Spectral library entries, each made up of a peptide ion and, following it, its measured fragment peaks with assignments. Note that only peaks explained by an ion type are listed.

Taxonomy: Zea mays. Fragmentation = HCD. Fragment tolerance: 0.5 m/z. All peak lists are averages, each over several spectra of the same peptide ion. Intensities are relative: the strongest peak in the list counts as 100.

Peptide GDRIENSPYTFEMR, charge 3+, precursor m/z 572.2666
• 683.48 — 100 y5
• 772.45 — 59 b7
• 846.47 — 57 y6
• 582.37 — 49 y4
• 943.53 — 44 y7
• 685.43 — 42 b6
• 306.22 — 39 y2
• 684.43 — 35 y5 isotope
• 754.42 — 30 b7-H2O
• 435.32 — 26 y3
• 847.47 — 23 y6 isotope
• 944.51 — 21 y7 isotope
• 773.47 — 18 b7 isotope
• 828.47 — 18 y6-H2O
• 463.40 — 17 y7-H2O(2+)
• 583.37 — 17 y4 isotope
• 175.15 — 16 y1
• 755.45 — 16 b7-H2O isotope
• 472.43 — 15 y7(2+)
• 136.06 — 12 Imm-Y
• 925.49 — 12 y7-H2O
• 329.23 — 11 b3
• 686.44 — 10 b6 isotope
• 1032.54 — 9 b9
• 386.83 — 8 b7(2+)
• 157.15 — 7 y1-H2O
• 145.15 — 7 a2
ID confidence: very strong, 99%

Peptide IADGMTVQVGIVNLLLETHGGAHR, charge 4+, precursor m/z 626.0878
• 794.20 — 100 y15(2+)
• 977.49 — 86 y9
• 709.13 — 82 y13(2+)
• 864.47 — 64 y8
• 735.44 — 55 y7
• 659.31 — 49 y12(2+)
• 545.94 — 47 y10(2+)
• 489.47 — 41 y9(2+)
• 843.74 — 40 y16(2+)
• 634.36 — 38 y6
• 978.54 — 38 y9 isotope
• 602.54 — 36 y11(2+)
• 185.15 — 35 b2
• 175.17 — 33 y1
• 571.28 — 31 b6-H2O
• 865.57 — 25 y8 isotope
• 816.48 — 24 b8
• 1317.79 — 23 y12
• 736.41 — 22 y7 isotope
• 765.72 — 19 y14(2+)
• 670.43 — 18 b7-H2O
• 157.17 — 18 a2 or y1-H2O
• 589.28 — 18 b6
• 688.39 — 18 b7
• 907.76 — 16 y17(2+)
ID confidence: very strong, 99%

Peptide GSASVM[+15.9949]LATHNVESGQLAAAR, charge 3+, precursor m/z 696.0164
• 773.53 — 100 y8
• 902.55 — 95 y9
• 903.69 — 47 y9 isotope
• 388.31 — 42 y4
• 1115.69 — 40 y11
• 842.96 — 40 y16(2+)
• 686.53 — 40 y7
• 769.72 — 37 y15(2+)
• 774.56 — 34 y8 isotope
• 936.18 — 34 y18(2+)
• 501.43 — 29 y5
• 198.13 — 28 b3-H2O
• 1001.63 — 26 y10
• 175.16 — 26 y1
• 892.76 — 25 y17(2+)
• 713.14 — 25 y14(2+)
• 627.09 — 22 y12(2+)
• 677.56 — 21 y13(2+)
• 884.51 — 18 y9-H2O
• 687.52 — 17 y7 isotope
• 285.18 — 17 b4-H2O
• 317.33 — 16 y3
• 629.50 — 16 y6
• 1252.67 — 16 y12
• 145.06 — 14 b2
• 593.04 — 14 b12(2+)
• 1353.81 — 13 y13
ID confidence: very strong, 99%